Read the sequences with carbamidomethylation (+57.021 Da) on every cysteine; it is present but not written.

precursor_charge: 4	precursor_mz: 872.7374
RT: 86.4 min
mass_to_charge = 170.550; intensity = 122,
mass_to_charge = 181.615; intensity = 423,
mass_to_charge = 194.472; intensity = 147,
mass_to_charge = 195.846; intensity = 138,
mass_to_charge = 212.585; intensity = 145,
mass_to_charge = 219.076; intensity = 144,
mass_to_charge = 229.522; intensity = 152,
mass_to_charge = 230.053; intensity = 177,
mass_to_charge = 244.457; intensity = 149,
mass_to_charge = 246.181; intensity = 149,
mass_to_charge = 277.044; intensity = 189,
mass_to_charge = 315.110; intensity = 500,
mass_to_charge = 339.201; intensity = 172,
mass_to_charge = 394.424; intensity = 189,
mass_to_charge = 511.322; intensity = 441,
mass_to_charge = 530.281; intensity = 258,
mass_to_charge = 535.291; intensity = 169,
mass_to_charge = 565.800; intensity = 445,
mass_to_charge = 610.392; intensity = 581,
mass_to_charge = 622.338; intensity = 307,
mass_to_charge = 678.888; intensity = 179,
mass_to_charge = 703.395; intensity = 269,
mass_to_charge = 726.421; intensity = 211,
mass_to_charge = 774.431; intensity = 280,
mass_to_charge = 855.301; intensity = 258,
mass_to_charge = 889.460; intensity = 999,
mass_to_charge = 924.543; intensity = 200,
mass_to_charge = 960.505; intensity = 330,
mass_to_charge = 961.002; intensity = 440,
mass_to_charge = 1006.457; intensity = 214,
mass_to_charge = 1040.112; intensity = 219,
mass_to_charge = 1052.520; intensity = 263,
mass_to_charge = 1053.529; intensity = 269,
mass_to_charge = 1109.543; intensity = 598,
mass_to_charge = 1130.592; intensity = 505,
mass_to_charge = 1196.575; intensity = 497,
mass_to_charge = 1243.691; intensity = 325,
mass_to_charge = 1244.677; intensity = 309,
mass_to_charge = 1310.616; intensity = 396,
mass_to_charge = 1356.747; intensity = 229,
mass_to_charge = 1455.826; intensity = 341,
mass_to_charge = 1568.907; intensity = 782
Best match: SRLAVQAFADALLVIPKTLAVNSGYDAQDTIVK, high, 99%
Formula: C157H259N41O48
Mass error: +3.4 ppm
Bond coverage: 16 of 32
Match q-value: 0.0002
Protein: Chaperonin containing TCP1 subunit 6 (CCT6, Q9VXQ5)
Observed mass: 3486.920 Da
Annotated peaks:
246.18 → y2
703.40 → y6
774.43 → y7
889.46 → y8
1052.52 → y9
1109.54 → y10
1196.58 → y11
1310.62 → y12
960.51 → y18++
726.42 → b7
530.28 → b10++
1130.59 → b11
565.80 → b11++
622.34 → b12++
1356.75 → b13
678.89 → b13++
1455.83 → b14
1568.91 → b15
1040.11 → b20++
511.32 → PKTLA internal
610.39 → PKTLAV internal
961.00 → y18++ M+1
1053.53 → y9 M+1

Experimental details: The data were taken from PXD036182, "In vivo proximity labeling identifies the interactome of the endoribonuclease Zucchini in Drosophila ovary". This sample is of Drosophila melanogaster origin. Recorded for this sample: material: ovary; extract: streptavidin-enriched biotinylated peptides. Digestion was done with trypsin. Acquisition details: instrument Orbitrap Eclipse, fragmentation HCD.